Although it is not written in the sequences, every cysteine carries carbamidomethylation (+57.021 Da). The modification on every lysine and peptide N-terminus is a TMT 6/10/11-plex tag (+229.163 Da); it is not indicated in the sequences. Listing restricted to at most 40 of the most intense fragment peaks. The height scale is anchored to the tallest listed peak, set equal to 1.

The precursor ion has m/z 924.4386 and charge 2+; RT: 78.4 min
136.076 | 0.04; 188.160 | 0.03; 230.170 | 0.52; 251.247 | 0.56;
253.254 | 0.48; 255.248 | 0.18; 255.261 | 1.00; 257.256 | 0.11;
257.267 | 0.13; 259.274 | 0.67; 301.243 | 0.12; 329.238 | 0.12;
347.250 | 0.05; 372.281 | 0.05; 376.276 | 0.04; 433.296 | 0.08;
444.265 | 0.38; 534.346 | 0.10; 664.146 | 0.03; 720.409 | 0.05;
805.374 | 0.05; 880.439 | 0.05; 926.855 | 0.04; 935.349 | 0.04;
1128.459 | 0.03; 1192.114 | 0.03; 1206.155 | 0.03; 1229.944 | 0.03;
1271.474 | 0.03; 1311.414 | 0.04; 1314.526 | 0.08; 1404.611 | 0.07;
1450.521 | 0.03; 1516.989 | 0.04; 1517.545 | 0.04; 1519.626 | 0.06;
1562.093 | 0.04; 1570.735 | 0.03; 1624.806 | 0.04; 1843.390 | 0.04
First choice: VN[Deamidated]SGGCYCADTGK
Certainty: firm
Theoretical neutral mass: 1846.8595 Da; Precursor mass error: +1.7 ppm; Bond coverage: 8 of 12; Source protein: C1q domain-containing protein (MGAL_10B068460, A0A8B6BRR3); Protein's organism: Mytilus galloprovincialis; Measured neutral mass: 1846.863 Da
Marked peaks: 230.17 -> cleaved tag | 444.27 -> b2 | 329.24 -> b1 | 301.24 -> a1 | 534.35 -> y3 | 433.30 -> y2 | 1314.53 -> b10 | 1404.61 -> y11 | 1519.63 -> y12 | 720.41 -> y5 | 805.37 -> b6 | 880.44 -> y6 | 376.28 -> y1 | 136.08 -> imm(Y) | 1128.46 -> b8

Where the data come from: The biological material was derived from Mytilus galloprovincialis. Conditions of this sample: run type: fraction series; material: hemocytes; tmt mix: 5 control and 5 Vibrio splendidus infected pools; fraction: high pH fraction 3. Enzymatic digestion was performed using trypsin. Tandem mass spectra were obtained on LTQ Orbitrap Elite.